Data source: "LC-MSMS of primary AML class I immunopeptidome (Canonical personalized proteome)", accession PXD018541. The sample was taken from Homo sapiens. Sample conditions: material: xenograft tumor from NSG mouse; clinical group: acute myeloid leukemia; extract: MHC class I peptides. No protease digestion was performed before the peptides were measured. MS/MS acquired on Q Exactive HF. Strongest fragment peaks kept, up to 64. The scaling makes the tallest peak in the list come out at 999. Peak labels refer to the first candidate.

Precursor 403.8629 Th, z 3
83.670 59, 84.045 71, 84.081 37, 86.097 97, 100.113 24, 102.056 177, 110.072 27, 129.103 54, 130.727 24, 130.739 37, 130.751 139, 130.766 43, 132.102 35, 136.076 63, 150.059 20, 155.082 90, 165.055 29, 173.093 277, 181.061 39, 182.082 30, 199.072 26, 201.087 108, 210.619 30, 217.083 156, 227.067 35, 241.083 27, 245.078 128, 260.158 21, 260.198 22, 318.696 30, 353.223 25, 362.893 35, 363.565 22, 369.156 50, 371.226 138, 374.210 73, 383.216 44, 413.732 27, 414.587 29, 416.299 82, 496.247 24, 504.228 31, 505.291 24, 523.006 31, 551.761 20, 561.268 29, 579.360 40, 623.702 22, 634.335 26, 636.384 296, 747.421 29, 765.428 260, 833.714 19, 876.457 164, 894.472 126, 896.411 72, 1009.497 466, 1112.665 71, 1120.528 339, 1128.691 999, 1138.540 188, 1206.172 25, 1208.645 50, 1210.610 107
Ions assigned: {"y(8)": 1009.497, "y(9)-18": 1120.528, "y(5)": 636.384, "a(2)": 173.093, "y(6)": 765.428, "y(9)": 1138.540, "immonium E": 102.056, "y(7)-18": 876.457, "internal ED-28": 217.083, "internal ED": 245.078, "y(7)": 894.472, "b(2)": 201.087, "immonium L/I": 86.097, "y(3)": 416.299, "y(6)-18^2": 374.210, "immonium E-18": 84.045, "immonium Y": 136.076, "y(6)^2": 383.216, "y(4)": 579.360, "immonium K-17": 84.081, "y(1)": 132.102, "internal ED-18": 227.067, "y(5)^2": 318.696, "y(6)-18": 747.421, "internal GYRK": 505.291, "y(8)-18^2": 496.247, "y(2)": 260.198}
Likeliest peptide: AEDEEGYRKL
How sure: 99%
Modified residues: none
Monoisotopic mass: 1208.5673 Da
Mass error: -0.4 ppm
Share of listed intensity explained: 57%
Observed mass: 1208.567 Da
Residues the ladder does not order: none